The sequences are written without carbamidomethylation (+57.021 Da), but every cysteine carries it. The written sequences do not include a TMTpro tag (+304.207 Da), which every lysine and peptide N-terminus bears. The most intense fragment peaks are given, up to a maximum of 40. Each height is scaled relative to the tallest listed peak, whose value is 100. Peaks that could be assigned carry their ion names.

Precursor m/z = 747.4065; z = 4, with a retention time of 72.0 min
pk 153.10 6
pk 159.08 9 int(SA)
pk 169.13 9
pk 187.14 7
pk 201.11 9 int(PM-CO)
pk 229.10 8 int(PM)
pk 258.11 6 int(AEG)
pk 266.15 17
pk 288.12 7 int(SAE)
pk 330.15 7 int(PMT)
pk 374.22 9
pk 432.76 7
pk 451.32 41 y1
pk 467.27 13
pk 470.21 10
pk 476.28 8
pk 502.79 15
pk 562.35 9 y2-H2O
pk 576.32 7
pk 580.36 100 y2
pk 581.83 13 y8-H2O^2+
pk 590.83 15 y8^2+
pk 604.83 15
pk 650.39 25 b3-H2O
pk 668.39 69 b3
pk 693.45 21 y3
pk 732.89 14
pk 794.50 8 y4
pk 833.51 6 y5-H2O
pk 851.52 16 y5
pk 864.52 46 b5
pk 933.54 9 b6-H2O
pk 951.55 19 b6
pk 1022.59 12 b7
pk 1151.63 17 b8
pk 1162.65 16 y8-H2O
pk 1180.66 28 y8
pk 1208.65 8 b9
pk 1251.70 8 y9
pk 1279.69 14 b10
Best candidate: YLSPVSAEGAQGGTIAPMTGTIEK, high, 99%
Chemical formula: C119[13C]14H218N28[15N]4O42S | Theoretical neutral mass: 2985.5978 Da | Precursor error: -0.3 ppm | Matched intensity: 80% | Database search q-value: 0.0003 | From protein: Methylcrotonoyl-CoA carboxylase subunit alpha, mitochondrial (Mccc1, Q99MR8) | Residues: 632-655 | Stretches of unproven order: Y1-S3, P4-V5, Q11-I15, P17-T19

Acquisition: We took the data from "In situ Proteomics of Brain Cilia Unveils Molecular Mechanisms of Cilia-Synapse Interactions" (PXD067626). Sample organism: Mus musculus. Sample details: extract: streptavidin-enriched biotinylated proteins; fraction: fraction 7. For digestion, trypsin was used. Fragmented using HCD.